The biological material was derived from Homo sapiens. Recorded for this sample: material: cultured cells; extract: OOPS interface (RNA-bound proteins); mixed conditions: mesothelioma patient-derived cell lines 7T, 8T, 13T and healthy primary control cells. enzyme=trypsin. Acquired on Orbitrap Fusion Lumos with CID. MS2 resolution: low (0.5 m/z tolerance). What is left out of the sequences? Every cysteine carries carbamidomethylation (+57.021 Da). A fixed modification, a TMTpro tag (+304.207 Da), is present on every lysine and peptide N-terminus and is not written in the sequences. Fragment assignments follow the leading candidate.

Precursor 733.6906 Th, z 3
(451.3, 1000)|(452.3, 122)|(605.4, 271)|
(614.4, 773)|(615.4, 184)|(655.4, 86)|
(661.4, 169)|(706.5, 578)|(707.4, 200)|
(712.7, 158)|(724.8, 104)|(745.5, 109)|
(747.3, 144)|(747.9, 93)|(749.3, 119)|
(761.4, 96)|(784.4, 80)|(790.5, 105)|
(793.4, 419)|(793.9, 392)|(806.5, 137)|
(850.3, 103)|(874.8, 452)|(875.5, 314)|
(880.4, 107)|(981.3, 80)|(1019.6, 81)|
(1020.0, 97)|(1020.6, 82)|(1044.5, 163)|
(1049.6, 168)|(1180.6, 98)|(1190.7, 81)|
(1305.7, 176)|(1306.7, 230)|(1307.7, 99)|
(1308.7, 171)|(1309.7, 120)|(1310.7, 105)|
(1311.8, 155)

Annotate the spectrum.
451.3 y1 | 452.3 y1 iso1 | 605.4 b3 | 614.4 y2 | 615.4 y2 iso1 | 655.4 b9++ | 706.5 b4 | 707.4 b4 iso1 | 747.3 y9++ | 761.4 y3 | 784.4 b11-H2O++ | 793.4 b11++ | 874.8 b12++ | 1019.6 y5 | 1049.6 b7 | 1180.6 b8

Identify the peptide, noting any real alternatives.
NSVTPDMMEEM(ox)YK
Reliability: 99%